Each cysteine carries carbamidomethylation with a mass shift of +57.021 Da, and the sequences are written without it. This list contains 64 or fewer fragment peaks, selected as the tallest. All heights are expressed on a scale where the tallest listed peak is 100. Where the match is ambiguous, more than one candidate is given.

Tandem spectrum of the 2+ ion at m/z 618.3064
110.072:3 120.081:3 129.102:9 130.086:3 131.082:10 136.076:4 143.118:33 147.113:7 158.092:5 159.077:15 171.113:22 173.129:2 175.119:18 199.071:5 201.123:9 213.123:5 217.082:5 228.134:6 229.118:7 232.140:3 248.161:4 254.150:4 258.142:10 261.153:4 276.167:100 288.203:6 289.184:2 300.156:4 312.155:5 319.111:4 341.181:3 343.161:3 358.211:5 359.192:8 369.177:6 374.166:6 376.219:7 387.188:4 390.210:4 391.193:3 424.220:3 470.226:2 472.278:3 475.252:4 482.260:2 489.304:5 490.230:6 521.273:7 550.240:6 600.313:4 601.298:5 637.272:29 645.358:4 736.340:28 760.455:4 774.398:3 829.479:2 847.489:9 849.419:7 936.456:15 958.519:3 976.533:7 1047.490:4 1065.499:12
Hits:
1. AVESLVSCGASR, firm, 99%
Formula: C49H86N16O19S | Precursor mass error: +0.5 ppm | Bond coverage: 8 of 11 | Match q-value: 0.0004 | Protein: Elongator complex protein 1 (LOC118273976, A0A9R0DBN2) | Position in protein: 904-915 | Precursor neutral mass: 1234.598 Da | Order taken from the database: A1-V2, G9-S11
Identified fragments: [(143.118, "a2"), (637.272, "y6"), (736.340, "y7"), (171.113, "b2"), (175.119, "y1"), (936.456, "y9"), (1065.499, "y10"), (359.192, "a4"), (849.419, "y8"), (369.177, "b4-H2O"), (550.240, "y5"), (158.092, "y1-NH3"), (300.156, "b3"), (387.188, "b4"), (1047.490, "y10-H2O"), (390.210, "y4"), (482.260, "b5-H2O")]

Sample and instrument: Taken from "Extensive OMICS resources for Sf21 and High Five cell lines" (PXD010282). Species listed for the study: Spodoptera frugiperda and Trichoplusia ni. Experimental condition: strain: Sf21; material: cells; extract: tryptic peptides, high pH reversed-phase prefractionated; method: MaxQuant Andromeda peak list, HCD FTMS. Proteolytic enzyme: trypsin. Note that fragments of known charge are reported as if singly charged.